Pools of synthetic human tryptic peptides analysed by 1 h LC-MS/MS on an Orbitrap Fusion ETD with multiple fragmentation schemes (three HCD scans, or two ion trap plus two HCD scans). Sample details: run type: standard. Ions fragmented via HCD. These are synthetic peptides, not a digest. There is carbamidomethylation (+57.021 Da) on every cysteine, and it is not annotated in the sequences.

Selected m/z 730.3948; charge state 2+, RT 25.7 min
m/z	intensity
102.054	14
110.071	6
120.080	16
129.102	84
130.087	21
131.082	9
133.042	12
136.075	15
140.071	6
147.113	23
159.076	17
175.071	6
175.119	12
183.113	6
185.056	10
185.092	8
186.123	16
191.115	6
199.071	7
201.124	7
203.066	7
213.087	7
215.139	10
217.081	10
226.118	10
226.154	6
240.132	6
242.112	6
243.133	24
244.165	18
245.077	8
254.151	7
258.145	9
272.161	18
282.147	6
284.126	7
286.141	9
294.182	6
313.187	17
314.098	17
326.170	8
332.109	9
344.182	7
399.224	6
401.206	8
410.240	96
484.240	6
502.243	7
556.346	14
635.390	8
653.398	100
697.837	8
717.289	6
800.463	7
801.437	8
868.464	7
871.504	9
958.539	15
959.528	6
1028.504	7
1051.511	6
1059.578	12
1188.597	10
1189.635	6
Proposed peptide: SALETSAFPPSKPK
ID confidence: 0.99
Not ruled out: none
Modified residues: none
Formula: C66H106N16O21
Precursor error: +2.2 ppm
Cleavages seen: 10 of 13
Observed mass: 1458.775 Da
Ions assigned:
102.054	14	immonium E
110.071	6	?
120.080	16	immonium F
129.102	84	y1-H2O
130.087	21	y1-NH3
131.082	9	a2
133.042	12	?
136.075	15	?
140.071	6	?
147.113	23	y1
159.076	17	b2
175.071	6	?
175.119	12	?
183.113	6	?
185.056	10	?
185.092	8	?
186.123	16	?
191.115	6	?
199.071	7	?
201.124	7	?
203.066	7	?
213.087	7	?
215.139	10	?
217.081	10	?
226.118	10	?
226.154	6	y2-H2O
240.132	6	?
242.112	6	?
243.133	24	?
244.165	18	y2
245.077	8	?
254.151	7	b3-H2O
258.145	9	?
272.161	18	b3
282.147	6	internal PPS
284.126	7	?
286.141	9	?
294.182	6	?
313.187	17	internal PSK
314.098	17	?
326.170	8	internal LET-H2O
332.109	9	?
344.182	7	internal LET
399.224	6	?
401.206	8	b4
410.240	96	internal PPSK
484.240	6	b5-H2O
502.243	7	b5
556.346	14	y5
635.390	8	y6-H2O
653.398	100	y6
697.837	8	?
717.289	6	?
800.463	7	y7
801.437	8	?
868.464	7	?
871.504	9	y8
958.539	15	y9
959.528	6	?
1028.504	7	?
1051.511	6	?
1059.578	12	y10
1188.597	10	?
1189.635	6	?